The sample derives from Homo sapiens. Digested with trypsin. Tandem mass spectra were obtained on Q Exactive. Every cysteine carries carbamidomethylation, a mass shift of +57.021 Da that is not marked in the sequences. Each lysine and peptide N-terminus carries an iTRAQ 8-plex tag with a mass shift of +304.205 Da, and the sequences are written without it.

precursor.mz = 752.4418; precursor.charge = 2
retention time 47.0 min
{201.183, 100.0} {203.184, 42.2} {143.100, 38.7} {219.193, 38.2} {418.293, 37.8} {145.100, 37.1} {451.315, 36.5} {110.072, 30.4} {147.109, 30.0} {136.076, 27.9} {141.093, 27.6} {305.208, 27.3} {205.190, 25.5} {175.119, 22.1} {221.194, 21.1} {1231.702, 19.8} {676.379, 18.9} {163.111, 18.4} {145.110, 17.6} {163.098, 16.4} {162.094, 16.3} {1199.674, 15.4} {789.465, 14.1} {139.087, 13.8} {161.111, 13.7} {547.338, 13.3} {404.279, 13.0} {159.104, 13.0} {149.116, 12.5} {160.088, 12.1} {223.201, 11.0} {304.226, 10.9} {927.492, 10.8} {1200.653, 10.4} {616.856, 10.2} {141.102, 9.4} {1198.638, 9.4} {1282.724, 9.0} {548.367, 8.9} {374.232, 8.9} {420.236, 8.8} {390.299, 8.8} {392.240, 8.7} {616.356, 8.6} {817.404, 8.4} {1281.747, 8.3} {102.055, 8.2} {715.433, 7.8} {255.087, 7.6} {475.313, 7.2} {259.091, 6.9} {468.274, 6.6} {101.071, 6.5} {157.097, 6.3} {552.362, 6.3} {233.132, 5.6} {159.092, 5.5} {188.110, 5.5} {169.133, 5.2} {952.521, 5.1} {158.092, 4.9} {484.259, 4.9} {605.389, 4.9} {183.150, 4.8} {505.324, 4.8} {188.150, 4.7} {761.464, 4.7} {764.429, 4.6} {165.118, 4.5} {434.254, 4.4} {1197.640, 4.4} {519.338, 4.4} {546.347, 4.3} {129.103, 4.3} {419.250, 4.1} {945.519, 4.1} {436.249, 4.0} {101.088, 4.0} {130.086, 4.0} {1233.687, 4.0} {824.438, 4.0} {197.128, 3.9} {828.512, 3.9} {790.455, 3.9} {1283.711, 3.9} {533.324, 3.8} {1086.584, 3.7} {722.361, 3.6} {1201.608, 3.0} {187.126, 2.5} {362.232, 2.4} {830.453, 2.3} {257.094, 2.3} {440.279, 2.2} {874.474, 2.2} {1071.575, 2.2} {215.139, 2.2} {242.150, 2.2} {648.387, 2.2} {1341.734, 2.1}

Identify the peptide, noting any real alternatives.
LEELYTK, 99%

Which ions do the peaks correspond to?
* 451.315 = y1
* 552.362 = y2
* 715.433 = y3
* 828.512 = y4
* 1086.584 = y6
* 418.293 = b1
* 547.338 = b2
* 676.379 = b3
* 789.465 = b4
* 952.521 = b5
* 390.299 = a1
* 519.338 = a2
* 648.387 = a3
* 761.464 = a4
* 102.055 = immonium E
* 136.076 = immonium Y
* 305.208 = whole tag

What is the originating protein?
26S proteasome non-ATPase regulatory subunit 13 (PSMD13, Q9UNM6), residues 25 to 31.

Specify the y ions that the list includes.
y1, y2, y3, y4 and y6.

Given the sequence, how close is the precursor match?
Since the calculated m/z is 752.4476, the error works out to -7.7 ppm.